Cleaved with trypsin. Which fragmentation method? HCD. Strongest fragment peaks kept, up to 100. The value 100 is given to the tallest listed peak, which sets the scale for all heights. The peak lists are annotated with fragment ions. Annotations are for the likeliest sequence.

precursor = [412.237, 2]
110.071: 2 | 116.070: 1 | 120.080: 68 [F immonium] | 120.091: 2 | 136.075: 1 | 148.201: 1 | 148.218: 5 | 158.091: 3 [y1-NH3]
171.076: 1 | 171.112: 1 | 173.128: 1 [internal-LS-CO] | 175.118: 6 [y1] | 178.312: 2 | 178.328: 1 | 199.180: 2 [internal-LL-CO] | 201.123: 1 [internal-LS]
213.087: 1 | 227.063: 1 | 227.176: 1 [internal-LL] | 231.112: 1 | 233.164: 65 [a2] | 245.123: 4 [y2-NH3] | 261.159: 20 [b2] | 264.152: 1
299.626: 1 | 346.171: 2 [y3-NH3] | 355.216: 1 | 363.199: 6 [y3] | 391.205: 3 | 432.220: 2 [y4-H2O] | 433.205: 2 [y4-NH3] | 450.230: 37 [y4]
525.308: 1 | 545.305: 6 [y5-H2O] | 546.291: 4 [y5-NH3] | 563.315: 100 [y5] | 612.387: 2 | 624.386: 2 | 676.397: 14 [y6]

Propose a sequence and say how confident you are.
FLLSTSR
Estimated probability: 99%

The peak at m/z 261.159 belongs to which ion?
Assignment for m/z 261.159: b2, i.e. the first 2 residues (FL), charge 1+.

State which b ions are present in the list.
b2.